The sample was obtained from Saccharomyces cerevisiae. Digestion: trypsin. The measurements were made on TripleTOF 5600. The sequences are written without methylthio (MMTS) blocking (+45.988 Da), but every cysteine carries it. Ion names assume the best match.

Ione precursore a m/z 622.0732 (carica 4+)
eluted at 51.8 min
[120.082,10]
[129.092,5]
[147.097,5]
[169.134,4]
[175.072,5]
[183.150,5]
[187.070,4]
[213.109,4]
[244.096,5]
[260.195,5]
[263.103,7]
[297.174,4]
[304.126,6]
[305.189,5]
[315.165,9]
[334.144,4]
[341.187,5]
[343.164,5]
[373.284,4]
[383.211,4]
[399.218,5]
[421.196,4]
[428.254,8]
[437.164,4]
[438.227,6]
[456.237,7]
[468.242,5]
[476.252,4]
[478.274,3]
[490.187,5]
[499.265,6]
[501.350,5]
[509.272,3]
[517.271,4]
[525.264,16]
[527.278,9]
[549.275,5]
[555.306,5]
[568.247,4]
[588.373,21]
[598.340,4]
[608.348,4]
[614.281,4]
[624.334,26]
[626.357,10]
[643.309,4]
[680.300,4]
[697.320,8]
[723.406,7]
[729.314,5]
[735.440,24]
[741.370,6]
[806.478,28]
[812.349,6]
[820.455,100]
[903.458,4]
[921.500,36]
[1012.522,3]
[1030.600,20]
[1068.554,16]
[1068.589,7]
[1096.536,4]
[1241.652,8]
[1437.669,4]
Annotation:
  820.455 y8
  624.334 y6
  1030.600 y10
  525.264 y5
  626.357 b7
  527.278 b6
  315.165 a4
  723.406 y7
  456.237 b5
  741.370 b8
  438.227 b5-18
  244.096 b3
  343.164 b4
  468.242 y4
  614.281 internal PTETNA
  1437.669 b15-18
  187.070 b2
  608.348 b7-18
  509.272 b6-18
Call: GEGVLAVDPTETNATPIPVVGYTGK [secure]
Modifications: none
Monoisotopic mass: 2484.2748 Da
Cleavages seen: 13 of 24
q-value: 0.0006
Taxon: Saccharomyces cerevisiae
Precursor neutral mass: 2484.264 Da
Stretches of unproven order: G1-E2, P9-T15, P16-I17, Y22-K25